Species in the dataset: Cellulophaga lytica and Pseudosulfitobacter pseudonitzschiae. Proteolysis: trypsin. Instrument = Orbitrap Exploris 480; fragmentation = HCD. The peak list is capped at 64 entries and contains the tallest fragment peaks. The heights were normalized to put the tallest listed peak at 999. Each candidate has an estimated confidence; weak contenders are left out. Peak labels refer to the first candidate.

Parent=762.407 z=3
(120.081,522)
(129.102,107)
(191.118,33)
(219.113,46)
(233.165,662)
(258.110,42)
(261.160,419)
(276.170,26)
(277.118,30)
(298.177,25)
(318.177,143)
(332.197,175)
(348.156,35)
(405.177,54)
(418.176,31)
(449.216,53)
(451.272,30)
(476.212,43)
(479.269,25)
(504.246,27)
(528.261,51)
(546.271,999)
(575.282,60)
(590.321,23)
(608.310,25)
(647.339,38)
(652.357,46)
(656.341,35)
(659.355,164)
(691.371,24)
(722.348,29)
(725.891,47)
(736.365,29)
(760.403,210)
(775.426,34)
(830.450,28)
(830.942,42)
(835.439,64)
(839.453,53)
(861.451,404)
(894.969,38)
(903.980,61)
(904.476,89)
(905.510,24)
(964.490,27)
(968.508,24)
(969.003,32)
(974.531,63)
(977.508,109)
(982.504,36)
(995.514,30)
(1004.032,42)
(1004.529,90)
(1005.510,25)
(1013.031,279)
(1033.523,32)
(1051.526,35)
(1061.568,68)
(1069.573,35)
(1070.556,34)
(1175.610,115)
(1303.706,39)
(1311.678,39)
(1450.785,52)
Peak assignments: 318.177 = y4 | 449.216 = y5 +M | 546.271 = y6 +P | 659.355 = y7 +L | 760.403 = y8 +T | 861.451 = y9 +T | 974.531 = y10 +L | 1061.568 = y11 +S | 1175.610 = y12 +N | 1303.706 = y13 +K | 652.357 = y13++ | 1450.785 = y14 +F | 725.891 = y14++ | 775.426 = y15++ +V | 839.453 = y16++ +Q | 903.980 = y17++ +E | 977.508 = y18++ +F | 1069.573 = y20++ +LA | 261.160 = b2 +FL | 332.197 = b3 +A | 479.269 = b4 +F | 608.310 = b5 +E | 736.365 = b6 +Q | 835.439 = b7 +V | 982.504 = b8 +F | 1311.678 = b11 +KNS | 656.341 = b11++ | 1013.031 = b18++ | 129.102 = y1-H2O | 830.450 = y16-H2O++ | 830.942 = y16-NH3++ | 894.969 = y17-H2O++ | 968.508 = y18-H2O++ | 969.003 = y18-NH3++ | 964.490 = b8-H2O | 647.339 = b11-H2O++ | 1004.032 = b18-H2O++ | 233.165 = a2 | 451.272 = a4 | 191.118 = internal AF-CO | 219.113 = internal AF | 258.110 = internal EQ | 276.170 = internal FK | 277.118 = internal FE | 348.156 = internal AFE | 405.177 = internal FEQ | 476.212 = internal AFEQ | 504.246 = internal FEQV | 120.081 = imm. F | 904.476 = y17++ M+1 | 1004.529 = b18-H2O++ M+1
Rank 1: FLAFEQVFKNSLTTLPMGGGK - 99%
Cleavages seen: 18 of 20 | Order not shown by the fragments: G19-K21